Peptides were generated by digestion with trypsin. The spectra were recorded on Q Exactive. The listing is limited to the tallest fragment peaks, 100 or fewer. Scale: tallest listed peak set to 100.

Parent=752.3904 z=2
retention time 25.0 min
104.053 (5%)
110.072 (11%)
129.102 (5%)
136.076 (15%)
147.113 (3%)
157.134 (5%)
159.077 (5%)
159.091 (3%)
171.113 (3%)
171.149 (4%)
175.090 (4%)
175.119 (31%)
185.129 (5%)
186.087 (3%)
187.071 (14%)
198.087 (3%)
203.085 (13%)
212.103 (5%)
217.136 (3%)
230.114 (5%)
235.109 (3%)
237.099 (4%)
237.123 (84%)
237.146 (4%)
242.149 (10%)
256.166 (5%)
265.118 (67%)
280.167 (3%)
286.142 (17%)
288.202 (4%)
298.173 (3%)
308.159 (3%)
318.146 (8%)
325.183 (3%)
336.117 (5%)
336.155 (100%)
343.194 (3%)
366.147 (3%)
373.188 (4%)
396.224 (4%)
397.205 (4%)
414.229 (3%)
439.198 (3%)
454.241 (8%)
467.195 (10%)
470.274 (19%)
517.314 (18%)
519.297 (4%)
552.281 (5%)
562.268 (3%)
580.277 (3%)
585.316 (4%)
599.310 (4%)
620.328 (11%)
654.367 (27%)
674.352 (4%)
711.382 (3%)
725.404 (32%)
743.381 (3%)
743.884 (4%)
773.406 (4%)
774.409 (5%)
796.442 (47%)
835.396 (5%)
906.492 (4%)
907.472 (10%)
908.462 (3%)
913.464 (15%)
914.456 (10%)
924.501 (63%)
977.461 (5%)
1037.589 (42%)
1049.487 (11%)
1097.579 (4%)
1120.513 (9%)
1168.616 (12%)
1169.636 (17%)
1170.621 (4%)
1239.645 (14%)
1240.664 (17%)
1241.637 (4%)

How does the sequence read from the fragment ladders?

Given a precursor m/z of 752.3904 and a charge of 2+, the neutral mass equals 1502.766 Da.

y series, read from the C-terminus, starting from water plus a proton (19.018):
y1 175.119: +156.101 = R
y2 288.202: +113.083 = L/I
y4 517.314: +229.112 = perhaps Q + T (order unknown)
y5 654.367: +137.053 = H
y6 725.404: +71.037 = A
y7 796.442: +71.038 = A
y8 924.501: +128.059 = Q
y9 1037.589: +113.088 = L/I
y10 1168.616: +131.027 = M
From the last y ion up to MH+: 335.16 = residues not identified by this step

The b series goes from the N-terminus, and its starting value is a proton (1.007):
b2 265.118: +264.111 = perhaps T + Y (order unknown)
b3 336.155: +71.037 = A
b4 467.195: +131.040 = M
b5 580.277: +113.082 = L/I

These steps get as far as [gap 264.111]AMLQAAH[gap 229.112]LR, leaving the gaps open. L = Leu or Ile.

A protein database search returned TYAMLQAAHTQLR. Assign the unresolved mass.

TY accounts for the 264.111 gap (calc. 264.111).
TQ accounts for the 229.112 gap (calc. 229.106).
Its calculated mass is 1502.766 Da, and the precursor gives 1502.766.

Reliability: 0.99
Fragment matches: immonium M = 104.053, immonium H = 110.072, immonium Y = 136.076, int AM-28 = 175.090, y1 = 175.119, int AM = 203.085, int TQ-18 = 212.103, int TQ = 230.114, int YA = 235.109, a2 = 237.123, int LQ = 242.149, b2 = 265.118, y2 = 288.202, a3 = 308.159, b3-18 = 318.146, b3 = 336.155, int TQL = 343.194, int YAM = 366.147, int MLQ = 373.188, a4 = 439.198, y8-17(2+) = 454.241, b4 = 467.195, y4 = 517.314, y9(2+) = 519.297, a5 = 552.281, b5-18 = 562.268, b5 = 580.277, y11(2+) = 620.328, y5 = 654.367, y6 = 725.404, precursor-18(2+) = 743.381, precursor-18(2+) 13C = 743.884, y7 = 796.442, y8-18 = 906.492, y8-17 = 907.472, y8 = 924.501, y9 = 1037.589, y10 = 1168.616